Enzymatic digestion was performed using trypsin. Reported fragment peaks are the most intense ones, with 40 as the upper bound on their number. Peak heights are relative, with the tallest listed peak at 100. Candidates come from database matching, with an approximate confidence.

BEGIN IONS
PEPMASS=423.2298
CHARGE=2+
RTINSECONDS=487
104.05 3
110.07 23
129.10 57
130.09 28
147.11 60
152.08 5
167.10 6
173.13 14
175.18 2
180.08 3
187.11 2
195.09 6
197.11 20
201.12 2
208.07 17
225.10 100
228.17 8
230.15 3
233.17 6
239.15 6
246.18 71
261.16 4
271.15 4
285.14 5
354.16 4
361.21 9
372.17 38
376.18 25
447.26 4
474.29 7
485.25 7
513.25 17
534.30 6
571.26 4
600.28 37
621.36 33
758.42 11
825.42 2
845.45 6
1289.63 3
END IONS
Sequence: SHFLDVK
How sure: about even
Other candidates: SHFIDVK (about even)
Measured neutral mass: 844.445 Da
Fragment ions under the best match: 110.07 immonium H | 129.10 y1-H2O | 130.09 y1-NH3 | 147.11 y1 | 197.11 a2 | 225.10 b2 | 228.17 y2-H2O | 233.17 int(FL-CO) | 246.18 y2 | 261.16 int(FL) | 285.14 int(HF) | 354.16 b3-H2O | 361.21 y3 | 372.17 b3 | 474.29 y4 | 485.25 b4 | 513.25 int(HFLD) | 600.28 b5 | 621.36 y5 | 758.42 y6 | 845.45 parent